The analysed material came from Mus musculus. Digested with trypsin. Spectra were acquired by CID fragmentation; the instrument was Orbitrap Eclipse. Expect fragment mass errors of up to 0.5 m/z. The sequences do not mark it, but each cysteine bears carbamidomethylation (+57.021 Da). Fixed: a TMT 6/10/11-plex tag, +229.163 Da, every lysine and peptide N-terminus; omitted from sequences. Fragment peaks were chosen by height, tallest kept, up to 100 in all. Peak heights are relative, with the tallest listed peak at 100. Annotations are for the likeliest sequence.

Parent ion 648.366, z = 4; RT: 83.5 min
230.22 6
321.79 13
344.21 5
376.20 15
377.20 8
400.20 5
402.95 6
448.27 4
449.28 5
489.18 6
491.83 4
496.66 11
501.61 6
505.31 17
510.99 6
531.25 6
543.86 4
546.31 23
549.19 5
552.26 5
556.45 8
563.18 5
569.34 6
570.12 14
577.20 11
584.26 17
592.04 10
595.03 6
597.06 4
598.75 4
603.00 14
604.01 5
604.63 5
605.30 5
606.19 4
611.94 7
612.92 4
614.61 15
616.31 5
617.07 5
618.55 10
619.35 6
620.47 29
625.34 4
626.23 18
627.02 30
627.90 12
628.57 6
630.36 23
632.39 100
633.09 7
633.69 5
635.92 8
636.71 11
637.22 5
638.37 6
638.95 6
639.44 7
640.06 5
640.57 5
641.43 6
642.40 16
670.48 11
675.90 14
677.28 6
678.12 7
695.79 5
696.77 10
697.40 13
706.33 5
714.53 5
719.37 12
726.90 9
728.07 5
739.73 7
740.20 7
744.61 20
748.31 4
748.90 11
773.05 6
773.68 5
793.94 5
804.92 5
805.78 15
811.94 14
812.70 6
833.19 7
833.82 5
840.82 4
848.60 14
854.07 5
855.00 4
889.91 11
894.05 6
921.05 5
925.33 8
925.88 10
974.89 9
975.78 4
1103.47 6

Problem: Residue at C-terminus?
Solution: Lysine [K].

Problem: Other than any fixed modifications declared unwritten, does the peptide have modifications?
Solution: Yes, the peptide has oxidation on M3.

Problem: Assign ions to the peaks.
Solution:
| m/z | ion |
|---|---|
| 376.20 | y1 +K |
| 505.31 | y2 +E |
| 642.40 | y3 +H |
| 321.79 | y3++ |
| 570.12 | y9++ |
| 626.23 | y10++ +L |
| 675.90 | y11++ +V |
| 744.61 | y12++ +H |
| 1103.47 | b7 |
| 670.48 | b9++ +HV |
| 726.90 | b10++ +L |
| 889.91 | b14++ |
| 974.89 | b16++ +AV |
| 719.37 | a4 |
| 925.33 | y6 or b15++ |

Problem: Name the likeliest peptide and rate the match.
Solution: ELM(ox)QEQVHVLGVGLAVHEK, 0.99

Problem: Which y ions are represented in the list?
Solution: y1, y2, y3, y9, y10, y11 and y12.